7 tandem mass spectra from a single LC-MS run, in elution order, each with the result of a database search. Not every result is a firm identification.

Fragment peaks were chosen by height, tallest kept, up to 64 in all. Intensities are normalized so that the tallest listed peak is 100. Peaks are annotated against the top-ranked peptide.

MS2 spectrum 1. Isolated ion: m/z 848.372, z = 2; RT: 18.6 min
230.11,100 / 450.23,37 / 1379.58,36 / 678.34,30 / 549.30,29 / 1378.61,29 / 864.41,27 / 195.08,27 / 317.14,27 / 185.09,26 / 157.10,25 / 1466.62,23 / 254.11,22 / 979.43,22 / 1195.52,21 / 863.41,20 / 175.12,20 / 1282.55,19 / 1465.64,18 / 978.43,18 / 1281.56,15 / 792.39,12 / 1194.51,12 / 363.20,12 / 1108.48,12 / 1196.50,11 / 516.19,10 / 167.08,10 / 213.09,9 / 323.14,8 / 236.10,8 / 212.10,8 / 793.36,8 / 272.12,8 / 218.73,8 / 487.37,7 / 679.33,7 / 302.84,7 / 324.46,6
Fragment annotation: 157.10 int. SP-CO | 167.08 int. SP-H2O | 175.12 y1+ | 185.09 int. SP | 212.10 b2-H2O+ | 213.09 b2-NH3+ | 230.11 b2+ | 254.11 int. SPS-H2O | 272.12 int. SPS | 317.14 b3+ | 363.20 y3+ | 450.23 y4+ | 516.19 int. PSSED | 549.30 y5+ | 678.34 y6+ | 793.36 y7+ | 864.41 y8+ | 979.43 y9+ | 1108.48 y10+ | 1195.52 y11+ | 1282.55 y12+ | 1379.58 y13+ | 1466.62 y14+
Top candidate: TQSPSSEDAN(deam)EVSSTR [0.95]
Elemental formula: C65H106N20O33 | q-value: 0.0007 | Residues the ladder does not order: T1-Q2, S14-T15

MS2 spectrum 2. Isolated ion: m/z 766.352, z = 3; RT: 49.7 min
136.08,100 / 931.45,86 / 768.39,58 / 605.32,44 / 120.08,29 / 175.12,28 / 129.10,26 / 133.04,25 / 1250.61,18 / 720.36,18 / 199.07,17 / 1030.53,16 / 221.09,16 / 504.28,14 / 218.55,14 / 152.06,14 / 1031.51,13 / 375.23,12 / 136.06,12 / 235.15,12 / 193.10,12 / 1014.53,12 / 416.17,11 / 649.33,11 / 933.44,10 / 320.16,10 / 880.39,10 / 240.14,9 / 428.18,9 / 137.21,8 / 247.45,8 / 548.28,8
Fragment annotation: 133.04 immonium C(cam) | 136.08 immonium Y | 175.12 y1+ | 193.10 int. GY-CO | 221.09 int. GY | 320.16 int. VGY | 375.23 y3+ | 416.17 b4+ | 428.18 int. YYT | 504.28 y4+ | 605.32 y5+ | 768.39 y6+ | 931.45 y7+ | 1030.53 y8+ | 1250.61 y10+
Top candidate: GDKDPTC(cam)SSVGYVYYTEVTR [0.90]
Elemental formula: C99H149N25O36S | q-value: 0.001 | Residues the ladder does not order: G1-D4, P5-V10, G11-Y12, V18-T19

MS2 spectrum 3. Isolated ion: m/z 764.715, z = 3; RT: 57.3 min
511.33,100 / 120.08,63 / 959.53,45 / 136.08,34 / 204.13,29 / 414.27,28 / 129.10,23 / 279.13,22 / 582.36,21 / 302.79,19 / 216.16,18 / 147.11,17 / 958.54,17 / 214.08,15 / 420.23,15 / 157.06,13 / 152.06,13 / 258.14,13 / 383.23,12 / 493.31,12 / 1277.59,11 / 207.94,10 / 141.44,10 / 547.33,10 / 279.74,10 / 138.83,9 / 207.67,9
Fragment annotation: 120.08 immonium F | 129.10 y1-H2O+ | 147.11 y1+ | 204.13 y2+ | 258.14 int. SGL | 414.27 y4+ | 511.33 y5+ | 582.36 y6+
Top candidate: LGFSGLMAQTSTGSNEQAPPIGK with an M+1 precursor [0.55]; another sequence or form [0.45]

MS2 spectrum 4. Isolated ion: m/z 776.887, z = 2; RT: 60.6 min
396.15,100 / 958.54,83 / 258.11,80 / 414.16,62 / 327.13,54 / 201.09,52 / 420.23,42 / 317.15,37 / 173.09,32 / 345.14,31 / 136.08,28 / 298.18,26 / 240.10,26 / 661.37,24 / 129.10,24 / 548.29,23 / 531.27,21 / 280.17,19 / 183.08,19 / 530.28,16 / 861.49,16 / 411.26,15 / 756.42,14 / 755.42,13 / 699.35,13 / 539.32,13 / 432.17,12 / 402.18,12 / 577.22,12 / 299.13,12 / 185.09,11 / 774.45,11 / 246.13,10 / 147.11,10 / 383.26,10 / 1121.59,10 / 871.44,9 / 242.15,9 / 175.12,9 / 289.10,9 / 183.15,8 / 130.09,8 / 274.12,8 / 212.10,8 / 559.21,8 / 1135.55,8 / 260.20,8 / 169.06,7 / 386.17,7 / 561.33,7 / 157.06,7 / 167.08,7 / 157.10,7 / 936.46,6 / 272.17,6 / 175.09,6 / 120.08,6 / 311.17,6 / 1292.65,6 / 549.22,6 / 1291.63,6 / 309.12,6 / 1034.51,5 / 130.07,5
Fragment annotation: 129.10 y1-H2O+ | 130.09 y1-NH3+ | 136.08 immonium Y | 147.11 y1+ | 157.10 int. PS-CO | 167.08 int. PS-H2O | 173.09 a2+ | 183.08 b2-H2O+ | 185.09 int. PS | 201.09 b2+ | 240.10 b3-H2O+ | 242.15 int. LQ | 246.13 int. C(cam)L-CO | 258.11 b3+ | 260.20 y2+ | 274.12 int. C(cam)L | 280.17 int. PSL-H2O | 289.10 int. QC(cam) | 298.18 int. PSL | 317.15 a4+ | 327.13 b4-H2O+ | 345.14 b4+ | 411.26 int. PSLL | 414.16 b5-H2O+ | 420.23 y3+ | 432.17 b5+ | 530.28 y4-H2O+ | 548.29 y4+ | 577.22 b6-H2O+ | 661.37 y5+ | 699.35 int. PSLLQC(cam) | 861.49 y7+ | 958.54 y8+ | 1121.59 y9+
Top candidate: (+26)-SSGSSYPSLLQC(cam)LK [0.90]
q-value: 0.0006 | Residues the ladder does not order: S1-S2, S8-L9

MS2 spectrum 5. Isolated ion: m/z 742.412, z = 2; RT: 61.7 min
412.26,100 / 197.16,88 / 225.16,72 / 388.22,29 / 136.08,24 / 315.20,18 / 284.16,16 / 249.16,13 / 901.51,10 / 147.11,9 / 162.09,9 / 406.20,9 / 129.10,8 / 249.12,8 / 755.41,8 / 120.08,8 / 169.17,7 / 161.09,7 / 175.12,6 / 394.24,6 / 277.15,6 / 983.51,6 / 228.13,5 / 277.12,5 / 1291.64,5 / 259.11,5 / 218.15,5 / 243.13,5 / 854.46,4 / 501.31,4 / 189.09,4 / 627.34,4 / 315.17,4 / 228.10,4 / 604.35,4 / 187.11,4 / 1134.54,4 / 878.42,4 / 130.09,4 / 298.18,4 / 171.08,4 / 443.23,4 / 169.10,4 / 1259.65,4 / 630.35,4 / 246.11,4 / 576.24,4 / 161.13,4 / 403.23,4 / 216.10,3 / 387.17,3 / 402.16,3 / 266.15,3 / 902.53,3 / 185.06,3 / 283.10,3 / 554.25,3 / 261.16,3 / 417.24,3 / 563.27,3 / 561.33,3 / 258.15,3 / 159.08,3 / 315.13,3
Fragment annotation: 129.10 y1-H2O+ | 130.09 y1-NH3+ | 136.08 immonium Y | 147.11 y1+ | 169.10 int. PA | 197.16 a2+ | 216.10 int. SQ | 218.15 y2+ | 225.16 b2+ | 228.13 int. LN | 243.13 int. IE | 249.16 int. YI-CO | 266.15 int. PPA | 277.15 int. YI | 298.18 y3-NH3+ | 315.17 int. LNS | 315.20 y3+ | 388.22 b3+ | 394.24 y4-H2O+ | 406.20 int. YIE | 412.26 y4+ | 443.23 int. LNSQ | 501.31 b4+ | 627.34 y6+ | 630.35 b5+ | 983.51 y9+ | 1259.65 y11+
Top candidate: (+26)-VVYIELNSQPPAK [0.85]; another sequence or form [0.15]
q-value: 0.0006 | Residues the ladder does not order: V1-V2, L6-N7, S8-Q9

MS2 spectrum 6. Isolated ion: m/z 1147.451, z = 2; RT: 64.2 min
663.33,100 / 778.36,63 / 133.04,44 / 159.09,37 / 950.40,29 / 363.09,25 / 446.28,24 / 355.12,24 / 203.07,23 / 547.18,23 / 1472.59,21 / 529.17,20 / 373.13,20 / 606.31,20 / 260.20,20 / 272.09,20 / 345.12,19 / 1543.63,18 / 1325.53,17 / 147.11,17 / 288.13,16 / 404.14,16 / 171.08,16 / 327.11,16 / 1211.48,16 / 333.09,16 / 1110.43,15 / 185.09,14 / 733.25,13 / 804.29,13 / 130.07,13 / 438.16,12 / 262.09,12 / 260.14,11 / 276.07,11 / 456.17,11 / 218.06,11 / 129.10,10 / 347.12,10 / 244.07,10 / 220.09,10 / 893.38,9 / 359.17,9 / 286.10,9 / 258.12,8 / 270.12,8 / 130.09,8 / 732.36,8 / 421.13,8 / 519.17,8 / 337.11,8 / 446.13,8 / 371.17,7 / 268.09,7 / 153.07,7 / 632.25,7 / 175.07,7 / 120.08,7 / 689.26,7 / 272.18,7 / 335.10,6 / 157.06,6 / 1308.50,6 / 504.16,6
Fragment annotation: 120.08 immonium F | 129.10 y1-H2O+ | 130.09 y1-NH3+ | 133.04 immonium C(cam) | 147.11 y1+ | 159.09 immonium W | 175.07 a2+ | 203.07 b2+ | 218.06 int. C(cam)G | 244.07 int. C(cam)T-H2O | 258.12 int. WA | 260.14 int. TW-CO | 260.20 y2+ | 262.09 int. C(cam)T | 270.12 int. TW-H2O | 276.07 int. DC(cam) | 288.13 int. TW | 333.09 int. C(cam)GD | 335.10 a3+ | 347.12 int. C(cam)W | 359.17 int. TWA | 363.09 b3+ | 404.14 int. GC(cam)W | 446.13 b4-H2O+ | 446.28 y3+ | 519.17 int. N(deam)GC(cam)W | 547.18 b5-H2O+ | 606.31 y4+ | 663.33 y5+ | 778.36 y6+ | 804.29 b7-H2O+ | 893.38 y7+ | 950.40 y8+ | 1110.43 y9+ | 1211.48 y10+ | 1308.50 y11-NH3+ | 1325.53 y11+ | 1472.59 y12+ | 1543.63 y13+
Top candidate: SDC(cam)TTWAFNTC(cam)GDN(deam)GC(cam)WLK [0.99]
Elemental formula: C96H136N26O34S3 | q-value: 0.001 | Residues the ladder does not order: S1-D2, T4-W6

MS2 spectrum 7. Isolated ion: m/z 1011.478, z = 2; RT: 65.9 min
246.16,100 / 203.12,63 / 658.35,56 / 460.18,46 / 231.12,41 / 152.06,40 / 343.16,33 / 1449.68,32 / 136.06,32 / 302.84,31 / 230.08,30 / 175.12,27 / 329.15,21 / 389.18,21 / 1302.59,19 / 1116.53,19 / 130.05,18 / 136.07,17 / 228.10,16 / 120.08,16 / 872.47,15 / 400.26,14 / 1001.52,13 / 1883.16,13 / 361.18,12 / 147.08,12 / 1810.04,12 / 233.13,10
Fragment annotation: 120.08 immonium F | 175.12 y1+ | 203.12 a2+ | 230.08 int. ND | 231.12 b2+ | 246.16 y2+ | 329.15 int. VND | 343.16 int. NDI | 361.18 y3+ | 460.18 b4+ | 658.35 y6+ | 872.47 y8+ | 1001.52 y9+ | 1449.68 y13+
Top candidate: MVNDIFADDQ(deam)TLPSLDAR [0.90]
Elemental formula: C86H136N22O32S | Residues the ladder does not order: M1-V2, N3-D4, F6-D9, T11-L12, P13-L15

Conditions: Digested with trypsin. Data acquired on Q Exactive HF.